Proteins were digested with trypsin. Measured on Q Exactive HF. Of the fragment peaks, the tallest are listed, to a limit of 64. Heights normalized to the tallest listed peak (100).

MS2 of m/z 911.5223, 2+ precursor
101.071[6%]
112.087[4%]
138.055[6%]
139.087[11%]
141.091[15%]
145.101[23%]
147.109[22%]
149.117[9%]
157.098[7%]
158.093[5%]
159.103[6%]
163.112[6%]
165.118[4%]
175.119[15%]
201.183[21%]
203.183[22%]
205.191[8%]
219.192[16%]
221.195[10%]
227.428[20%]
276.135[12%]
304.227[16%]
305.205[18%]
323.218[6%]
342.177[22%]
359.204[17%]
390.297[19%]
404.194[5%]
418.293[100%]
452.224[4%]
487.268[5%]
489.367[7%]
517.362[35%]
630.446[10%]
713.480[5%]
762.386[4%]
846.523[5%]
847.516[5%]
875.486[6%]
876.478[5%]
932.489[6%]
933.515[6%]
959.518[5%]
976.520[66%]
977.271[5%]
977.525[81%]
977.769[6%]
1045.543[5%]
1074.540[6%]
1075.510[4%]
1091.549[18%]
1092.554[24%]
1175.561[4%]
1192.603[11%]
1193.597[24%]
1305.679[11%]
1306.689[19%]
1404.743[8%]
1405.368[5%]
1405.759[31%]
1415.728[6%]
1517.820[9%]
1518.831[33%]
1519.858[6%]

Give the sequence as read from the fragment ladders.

A neutral mass of 1821.030 Da follows from the precursor at m/z 911.5223 with charge 2+.

With water plus a proton (19.018) as the starting point, the y ladder from the C-terminus reads:
y1 175.119: +156.101 = R
y3 359.204: +184.085 = a gap that fits P + S (order open)
y4 487.268: +128.064 = Q
y6 762.386: +275.118 = a gap that fits F + Q (order open)
y7 875.486: +113.100 = L/I
y8 976.520: +101.034 = T
y9 1091.549: +115.029 = maybe D
y10 1192.603: +101.054 = T
y11 1305.679: +113.076 = L/I
y12 1404.743: +99.064 = V
Mass difference, last y ion to MH+: 417.29 = L/I with the terminal +304.21

Reading the b ions from the N-terminus, with a proton (1.007) as the start:
b1 418.293: +417.286 = L/I with the terminal +304.21
b2 517.362: +99.069 = V
b3 630.446: +113.084 = L/I
b5 846.523: +216.077 = a gap that fits D + T, or E + S (order open)

Combined: [+304.2054]-LVLT(115.029 Da)TL(275.118 Da)Q(184.085 Da)R. These steps give only the mass of each gap. Any L could be I.

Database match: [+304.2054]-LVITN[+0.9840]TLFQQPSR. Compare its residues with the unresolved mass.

N[+0.9840] weighs 115.027, for the gap of 115.029.
FQ weighs 275.127, for the gap of 275.118.
PS weighs 184.085, for the gap of 184.085.
Peptide mass: 1821.030 Da (calculated).

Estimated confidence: 99%
Ions assigned: 418.293: b1+, 977.525: y8+ M+1, 976.520: y8+, 517.362: b2+, 1092.554: y9+ M+1, 342.177: y3-NH3+, 390.297: a1+, 1091.549: y9+, 359.204: y3+, 175.119: y1+, 276.135: internal FQ, 1305.679: y11+, 1192.603: y10+, 630.446: b3+, 1404.743: y12+, 489.367: a2+, 101.071: Imm-Q, 1074.540: y9-NH3+, 875.486: y7+, 404.194: internal FQQ, 846.523: b5+, 487.268: y4+, 158.093: y1-NH3+, 713.480: b4-H2O+, 1175.561: y10-NH3+, 762.386: y6+, 112.087: Imm-R-NH3